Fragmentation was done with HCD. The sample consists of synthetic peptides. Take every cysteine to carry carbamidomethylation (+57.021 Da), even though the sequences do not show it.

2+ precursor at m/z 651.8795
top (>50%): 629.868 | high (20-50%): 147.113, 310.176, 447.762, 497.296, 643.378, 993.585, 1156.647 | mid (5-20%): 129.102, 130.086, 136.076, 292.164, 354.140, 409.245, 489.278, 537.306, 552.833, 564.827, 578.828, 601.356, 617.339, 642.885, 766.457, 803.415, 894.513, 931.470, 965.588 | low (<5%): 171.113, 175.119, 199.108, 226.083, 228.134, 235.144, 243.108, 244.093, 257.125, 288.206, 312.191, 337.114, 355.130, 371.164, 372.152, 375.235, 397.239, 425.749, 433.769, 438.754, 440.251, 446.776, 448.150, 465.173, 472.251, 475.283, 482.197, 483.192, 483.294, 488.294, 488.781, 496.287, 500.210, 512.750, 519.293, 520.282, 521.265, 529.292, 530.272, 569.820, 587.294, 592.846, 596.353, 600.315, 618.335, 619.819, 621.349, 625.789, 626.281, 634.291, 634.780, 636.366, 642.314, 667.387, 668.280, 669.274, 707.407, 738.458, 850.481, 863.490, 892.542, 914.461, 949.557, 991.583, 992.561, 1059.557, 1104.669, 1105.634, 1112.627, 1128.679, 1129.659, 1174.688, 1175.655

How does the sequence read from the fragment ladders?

For precursor m/z 651.8795 and charge 2+: neutral mass 1301.744 Da.

y ions read from the C-terminal end; the starting point is water plus a proton (19.018):
y1 147.113: +128.095 = K
y2 310.176: +163.063 = Y
y3 409.245: +99.069 = V
y4 537.306: +128.061 = Q
y5 636.366: +99.060 = V
y6 707.407: +71.041 = A
The gap from the last y ion to the whole peptide (MH+) is 595.34, which corresponds to an unread stretch

Series: b; read from: N-terminus; start: a proton (1.007):
b2 199.108: +198.101 = a gap that may be P + T (this step gives no order)
b3 312.191: +113.083 = L/I
b4 440.251: +128.060 = Q
b5 596.353: +156.102 = R
b6 667.387: +71.034 = A
b7 766.457: +99.070 = V
b8 894.513: +128.056 = Q
b9 993.585: +99.072 = V
b10 1156.647: +163.062 = Y
Subtracting water and the last b ion from MH+: 128.09 = K

Result: [198.101 Da]LQRAVQVYK, incomplete where a mass is shown. I and L are not distinguished.

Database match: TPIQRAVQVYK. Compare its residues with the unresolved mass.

198.101 Da is TP, whose residues add up to 198.100.
Calculated mass 1301.746 Da; observed 1301.744 Da.

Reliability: near certain, 99%
Fragment ions: {"129.102": "y1-H2O", "130.086": "y1-NH3", "136.076": "Imm-Y", "147.113": "y1", "171.113": "a2", "199.108": "b2", "228.134": "VQ internal", "292.164": "y2-H2O", "310.176": "y2", "312.191": "b3", "409.245": "y3", "438.754": "b8-H2O++", "440.251": "b4", "447.762": "b8++", "488.294": "b9-H2O++", "488.781": "b9-NH3++", "496.287": "y8++", "497.296": "b9++", "519.293": "y4-H2O", "520.282": "y4-NH3", "537.306": "y4", "552.833": "y9++", "569.820": "b10-H2O++", "578.828": "b10++", "592.846": "y10-NH3++", "596.353": "b5", "601.356": "y10++", "636.366": "y5", "667.387": "b6", "707.407": "y6", "738.458": "a7", "766.457": "b7", "894.513": "b8", "965.588": "a9", "993.585": "b9", "1156.647": "b10"}